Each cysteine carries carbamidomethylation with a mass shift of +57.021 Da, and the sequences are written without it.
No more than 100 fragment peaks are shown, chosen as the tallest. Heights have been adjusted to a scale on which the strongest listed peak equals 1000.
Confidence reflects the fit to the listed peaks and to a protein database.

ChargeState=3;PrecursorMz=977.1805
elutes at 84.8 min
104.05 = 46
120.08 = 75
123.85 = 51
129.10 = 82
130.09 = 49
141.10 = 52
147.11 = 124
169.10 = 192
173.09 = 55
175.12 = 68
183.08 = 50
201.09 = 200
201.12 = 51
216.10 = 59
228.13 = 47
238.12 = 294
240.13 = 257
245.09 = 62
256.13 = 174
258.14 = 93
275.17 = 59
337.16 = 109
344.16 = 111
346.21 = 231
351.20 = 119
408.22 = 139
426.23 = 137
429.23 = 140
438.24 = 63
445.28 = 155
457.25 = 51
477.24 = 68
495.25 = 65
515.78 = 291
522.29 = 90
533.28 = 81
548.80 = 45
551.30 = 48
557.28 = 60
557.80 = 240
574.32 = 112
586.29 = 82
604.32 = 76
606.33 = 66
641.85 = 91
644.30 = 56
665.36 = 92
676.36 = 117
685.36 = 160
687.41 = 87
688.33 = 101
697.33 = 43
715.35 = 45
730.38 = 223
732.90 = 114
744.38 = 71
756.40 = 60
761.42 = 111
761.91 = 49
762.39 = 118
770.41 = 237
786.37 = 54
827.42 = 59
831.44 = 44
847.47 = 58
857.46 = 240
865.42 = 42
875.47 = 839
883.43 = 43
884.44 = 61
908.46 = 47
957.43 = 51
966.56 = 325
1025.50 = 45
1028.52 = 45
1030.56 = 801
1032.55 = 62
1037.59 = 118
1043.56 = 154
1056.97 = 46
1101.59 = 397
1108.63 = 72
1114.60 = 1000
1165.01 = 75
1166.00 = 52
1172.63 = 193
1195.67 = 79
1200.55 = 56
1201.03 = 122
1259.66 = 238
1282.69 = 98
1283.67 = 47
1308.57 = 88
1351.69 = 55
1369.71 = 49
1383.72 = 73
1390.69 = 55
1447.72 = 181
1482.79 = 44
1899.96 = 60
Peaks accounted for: 147.11 y1 +K, 275.17 y2 +Q, 346.21 y3 +A, 445.28 y4 +V, 574.32 y5 +E, 687.41 y6 +L, 1030.56 y9 +PM(ox)V, 515.78 y9^2+, 1101.59 y10 +A, 551.30 y10^2+, 1172.63 y11 +A, 1259.66 y12 +S, 1390.69 y13 +M, 1447.72 y14 +G, 908.46 y18^2+, 337.16 b4, 533.28 b6 +PV, 604.32 b7 +A, 762.39 b9 +GT, 875.47 b10 +I, 438.24 b10^2+, 1043.56 b12 +PA, 522.29 b12^2+, 1114.60 b13 +A, 557.80 b13^2+, 606.33 b14^2+ +P, 1282.69 b15 +A, 641.85 b15^2+, 1369.71 b16 +S, 685.36 b16^2+, 1482.79 b17 +L, 770.41 b18^2+ +G, 1899.96 b22, 129.10 y1-H2O, 130.09 y1-NH3, 258.14 y2-NH3, 966.56 y9-CH4SO, 1037.59 y10-CH4SO, 1108.63 y11-CH4SO, 1195.67 y12-CH4SO, 1383.72 y14-CH4SO, 744.38 b9-H2O, 857.46 b10-H2O, 429.23 b10-H2O^2+, 548.80 b13-H2O^2+, 1351.69 b16-H2O, 676.36 b16-H2O^2+, 732.90 b17-H2O^2+, 761.42 b18-H2O^2+, 1283.67 b28-H2O^2+, 847.47 a10, 141.10 int AP-CO, 169.10 int AP, 201.12 int SL, 228.13 int VAG, 238.12 int PAS-H2O, 240.13 int PAA, 245.09 int PM(ox), 256.13 int PAS, 344.16 int PM(ox)V, 408.22 int PAAPA, 426.23 int PVAGT, 457.25 int PM(ox)VL, 495.25 int PAAPAS, 557.28 int PASLGM, 586.29 int PM(ox)VLE, 104.05 imm(M)
Top hit: HAGAPVAGTIPAAPASLGMSAAPM(ox)VLEVAQK
P(correct): 0.99
Calculated monoisotopic mass: 2928.5201 Da
Order not fixed by the main ion series: H1-A4, P5-V6, G8-T9, P11-A12, P23-V25

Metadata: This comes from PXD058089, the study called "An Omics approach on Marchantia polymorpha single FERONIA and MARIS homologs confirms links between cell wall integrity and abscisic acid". The sample is from Marchantia polymorpha. Sample details: run type: fraction series; material: thallus with rhizoids; pooled conditions: Tak-1, Tak-2, Mpfer-1, Mpmri-1; extract: strong cation exchange fractionation; fraction: SCX fraction 7. Digestion protease: trypsin. Instrument: Q Exactive Plus (fragmentation by HCD).